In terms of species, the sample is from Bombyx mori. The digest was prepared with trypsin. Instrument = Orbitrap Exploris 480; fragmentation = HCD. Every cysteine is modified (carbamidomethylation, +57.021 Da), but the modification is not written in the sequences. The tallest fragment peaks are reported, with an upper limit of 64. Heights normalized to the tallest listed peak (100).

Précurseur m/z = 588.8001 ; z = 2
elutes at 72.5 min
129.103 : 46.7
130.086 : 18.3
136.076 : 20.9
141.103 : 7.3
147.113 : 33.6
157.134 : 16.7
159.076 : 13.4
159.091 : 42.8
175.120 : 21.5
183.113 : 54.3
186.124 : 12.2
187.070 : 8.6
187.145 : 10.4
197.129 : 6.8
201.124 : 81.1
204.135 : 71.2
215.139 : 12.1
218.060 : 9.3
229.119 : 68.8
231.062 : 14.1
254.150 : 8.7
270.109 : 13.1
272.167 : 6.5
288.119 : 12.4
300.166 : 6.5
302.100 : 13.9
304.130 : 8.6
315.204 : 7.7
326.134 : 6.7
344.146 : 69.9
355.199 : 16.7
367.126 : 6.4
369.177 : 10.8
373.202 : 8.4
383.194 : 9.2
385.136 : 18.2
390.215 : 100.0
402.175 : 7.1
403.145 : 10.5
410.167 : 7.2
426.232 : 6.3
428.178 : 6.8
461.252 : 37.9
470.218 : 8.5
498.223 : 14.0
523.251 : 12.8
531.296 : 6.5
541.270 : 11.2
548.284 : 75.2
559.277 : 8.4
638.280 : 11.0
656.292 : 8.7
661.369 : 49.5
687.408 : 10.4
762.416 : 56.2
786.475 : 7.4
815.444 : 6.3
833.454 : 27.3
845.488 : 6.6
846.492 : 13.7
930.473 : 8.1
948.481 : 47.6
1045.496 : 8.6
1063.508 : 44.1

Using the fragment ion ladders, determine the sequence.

The precursor is at m/z 588.8001, its charge is 2+, and its neutral mass is 1175.586 Da.

y ladder (C-terminus first), start = water + proton (19.018):
y1 147.113: +128.095 = K
y2 204.135: +57.022 = G
y3 390.215: +186.080 = W
y4 461.252: +71.037 = A
y5 548.284: +87.032 = S
y6 661.369: +113.085 = L/I
y7 762.416: +101.047 = T
y8 833.454: +71.038 = A
y9 948.481: +115.027 = D
y10 1063.508: +115.027 = D
Between the last y ion and the whole peptide (MH+): 113.08 = L/I

b ladder, starting at 1.007 for a proton, read from the N-terminus:
b2 229.119: +228.112 = a gap that could be D + L/I, or E + V, or M + P
b3 344.146: +115.027 = D

The sequence assigned to this spectrum is LDDATLSAWGK, and its computed mass is 1175.582 Da. The mass differences alone cannot distinguish L from I.

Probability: 99%
What each peak is: 390.215 (y3) | 201.124 (a2) | 548.284 (y5) | 204.135 (y2) | 344.146 (b3) | 229.119 (b2) | 762.416 (y7) | 661.369 (y6) | 948.481 (y9) | 129.103 (y1-H2O) | 1063.508 (y10) | 159.091 (Imm-W) | 461.252 (y4) | 147.113 (y1) | 833.454 (y8) | 130.086 (y1-NH3) | 231.062 (internal DD) | 498.223 (b5-H2O) | 302.100 (internal DDA) | 159.076 (internal SA) | 270.109 (internal DAT-H2O) | 523.251 (y10-H2O^2) | 288.119 (internal DAT) | 186.124 (y2-H2O) | 215.139 (internal TL) | 403.145 (internal DDAT) | 187.145 (internal TL-CO) | 1045.496 (y10-H2O) | 187.070 (internal DA) | 373.202 (y7-NH3^2) | 930.473 (y9-H2O) | 197.129 (internal TL-H2O) | 326.134 (b3-H2O) | 815.444 (y8-H2O)